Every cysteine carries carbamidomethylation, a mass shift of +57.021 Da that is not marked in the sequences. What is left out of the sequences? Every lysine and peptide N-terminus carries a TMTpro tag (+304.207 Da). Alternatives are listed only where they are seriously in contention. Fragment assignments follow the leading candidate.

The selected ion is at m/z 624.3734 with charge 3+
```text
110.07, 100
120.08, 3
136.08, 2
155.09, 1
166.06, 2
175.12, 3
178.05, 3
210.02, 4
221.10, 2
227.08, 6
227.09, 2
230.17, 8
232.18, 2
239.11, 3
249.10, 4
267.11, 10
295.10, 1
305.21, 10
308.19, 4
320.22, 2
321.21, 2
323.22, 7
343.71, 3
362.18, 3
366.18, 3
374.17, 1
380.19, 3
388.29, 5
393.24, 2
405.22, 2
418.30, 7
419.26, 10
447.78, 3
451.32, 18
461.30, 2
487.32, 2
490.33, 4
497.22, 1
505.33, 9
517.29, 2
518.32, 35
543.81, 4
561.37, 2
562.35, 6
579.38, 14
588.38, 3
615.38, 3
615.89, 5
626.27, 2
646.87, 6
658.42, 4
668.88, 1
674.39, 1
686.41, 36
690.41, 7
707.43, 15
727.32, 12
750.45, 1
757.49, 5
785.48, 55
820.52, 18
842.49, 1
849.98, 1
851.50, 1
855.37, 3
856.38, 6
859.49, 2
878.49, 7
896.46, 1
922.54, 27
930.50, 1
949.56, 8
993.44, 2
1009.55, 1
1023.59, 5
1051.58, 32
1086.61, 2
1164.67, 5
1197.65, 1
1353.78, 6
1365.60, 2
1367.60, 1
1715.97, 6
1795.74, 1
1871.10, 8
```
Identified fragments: {"y1 +K": 451.32, "y2 +Q": 579.38, "y3 +Q": 707.43, "y4 +L": 820.52, "y5 +E": 949.56, "y6 +H": 1086.61, "y6^2+": 543.81, "y9 +PAV": 1353.78, "b1 +N": 419.26, "b2 +V": 518.32, "b3 +P": 615.38, "b4 +A": 686.41, "b5 +V": 785.48, "b6 +H": 922.54, "b7 +E": 1051.58, "b8 +L": 1164.67, "b9^2+ +Q": 646.87, "y2-H2O": 561.37, "y2-NH3": 562.35, "y3-NH3": 690.41, "y9-NH3^2+": 668.88, "b7-H2O^2+": 517.29, "a2": 490.33, "a4": 658.42, "a5": 757.49, "a7": 1023.59, "precursor": 1871.10, "int HE-CO": 239.11, "int HE-H2O": 249.10, "int HE": 267.11, "int HEL-H2O": 362.18, "int VHE": 366.18, "int HEL": 380.19, "int PAVH": 405.22, "Imm-H": 110.07, "tag ion": 305.21}
Putative IDs:
1. NVPAVHELQQK (0.99)
Mods: only the fixed ones
Precursor mass error: +3.3 ppm
Measured neutral mass: 1870.098 Da
Residues whose order the peaks leave open: none

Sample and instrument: The proteins had been digested by trypsin. Mass spectrometer: Orbitrap Exploris 480. Peaks come from MaxQuant's processed lists, in which most multiply charged fragments are given as 1+.